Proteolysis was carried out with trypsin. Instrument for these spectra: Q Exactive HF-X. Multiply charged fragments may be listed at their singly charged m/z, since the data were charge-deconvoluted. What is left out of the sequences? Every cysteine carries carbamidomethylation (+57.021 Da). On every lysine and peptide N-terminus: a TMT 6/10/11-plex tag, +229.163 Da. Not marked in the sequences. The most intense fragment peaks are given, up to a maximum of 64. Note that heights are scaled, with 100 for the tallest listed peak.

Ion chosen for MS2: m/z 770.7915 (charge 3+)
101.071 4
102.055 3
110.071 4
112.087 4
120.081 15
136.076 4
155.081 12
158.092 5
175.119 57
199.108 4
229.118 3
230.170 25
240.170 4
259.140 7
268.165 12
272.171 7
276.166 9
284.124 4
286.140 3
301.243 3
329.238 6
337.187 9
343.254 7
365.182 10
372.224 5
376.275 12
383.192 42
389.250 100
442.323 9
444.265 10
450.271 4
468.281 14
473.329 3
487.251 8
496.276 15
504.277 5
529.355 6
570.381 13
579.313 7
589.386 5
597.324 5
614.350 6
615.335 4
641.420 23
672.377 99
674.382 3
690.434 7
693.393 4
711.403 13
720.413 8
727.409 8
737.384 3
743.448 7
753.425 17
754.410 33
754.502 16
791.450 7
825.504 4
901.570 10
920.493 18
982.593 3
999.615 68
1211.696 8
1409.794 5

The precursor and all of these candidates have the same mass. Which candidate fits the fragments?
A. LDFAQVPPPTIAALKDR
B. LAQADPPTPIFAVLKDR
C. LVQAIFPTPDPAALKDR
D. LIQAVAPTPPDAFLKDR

Answer C: LVQAIFPTPDPAALKDR. Totals of matched b and y ions: 2 for A, 3 for B, 10 for C and 3 for D.

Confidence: very high, 99%
Ions assigned: y1 175.12; y7 999.62; y9 1211.70; y11 1409.79; b1 343.25; b2 442.32; b3 570.38; b4 641.42; b5 754.50; b6 901.57; y1-17 158.09; y7-17 982.59; DPA internal 284.12; PAALKD internal 825.50; immonium Q 101.07; immonium R-17 112.09; immonium F 120.08; tag ion 230.17